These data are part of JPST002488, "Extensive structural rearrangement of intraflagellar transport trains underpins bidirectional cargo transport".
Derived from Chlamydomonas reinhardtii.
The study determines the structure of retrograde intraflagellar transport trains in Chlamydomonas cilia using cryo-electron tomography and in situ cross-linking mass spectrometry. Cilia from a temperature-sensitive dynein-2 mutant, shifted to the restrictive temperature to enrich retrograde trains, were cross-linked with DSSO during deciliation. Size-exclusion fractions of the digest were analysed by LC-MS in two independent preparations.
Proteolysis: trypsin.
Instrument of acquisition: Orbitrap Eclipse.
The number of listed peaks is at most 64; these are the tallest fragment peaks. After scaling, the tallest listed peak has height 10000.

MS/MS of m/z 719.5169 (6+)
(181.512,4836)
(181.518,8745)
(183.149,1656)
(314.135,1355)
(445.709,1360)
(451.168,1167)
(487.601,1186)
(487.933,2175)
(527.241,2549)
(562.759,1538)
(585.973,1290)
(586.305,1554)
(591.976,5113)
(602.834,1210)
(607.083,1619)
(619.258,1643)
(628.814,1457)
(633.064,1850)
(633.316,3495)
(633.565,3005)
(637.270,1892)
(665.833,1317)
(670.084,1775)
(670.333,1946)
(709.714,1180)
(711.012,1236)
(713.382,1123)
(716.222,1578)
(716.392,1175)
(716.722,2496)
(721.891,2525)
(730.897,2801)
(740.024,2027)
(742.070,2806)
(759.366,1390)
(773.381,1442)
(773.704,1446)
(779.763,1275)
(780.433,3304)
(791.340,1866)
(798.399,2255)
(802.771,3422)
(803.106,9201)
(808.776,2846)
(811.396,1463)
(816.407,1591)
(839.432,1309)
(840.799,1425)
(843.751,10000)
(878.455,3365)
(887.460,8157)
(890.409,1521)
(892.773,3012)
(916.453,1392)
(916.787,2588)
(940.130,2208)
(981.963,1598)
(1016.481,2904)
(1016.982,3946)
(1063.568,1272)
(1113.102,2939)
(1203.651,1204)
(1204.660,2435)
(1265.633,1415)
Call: M[+15.9949]MATSVPGVYAVGDVAAFPLTSVATGQESHVRQEHVTHC[+57.0215]R
Conf.: likely, 65%
Other possibilities: MM[+15.9949]ATSVPGVYAVGDVAAFPLTSVATGQESHVRQEHVTHC[+57.0215]R (long shot, 25%)
These differ only in where the modification sits.
Protein match: monodehydroascorbate reductase (NADH) (CHLRE_17g712100v5, A0A2K3CPN0)
Protein's organism: Chlamydomonas reinhardtii
Peak annotations under the best match:
- y22+++, 843.751
- y17++ 13C, 1016.982
- y23+++, 892.773
- y17++, 1016.481
- y24+++ 13C, 916.787
- y25+++, 940.130
- y19+++, 740.024
- b6, 637.270
- b8, 791.340
- b6-H2O, 619.258
- b9, 890.409
- y21+++, 811.396
- y20+++, 773.704
- y12++, 773.381
- y24+++, 916.453
- y18+++, 711.012
- b4, 451.168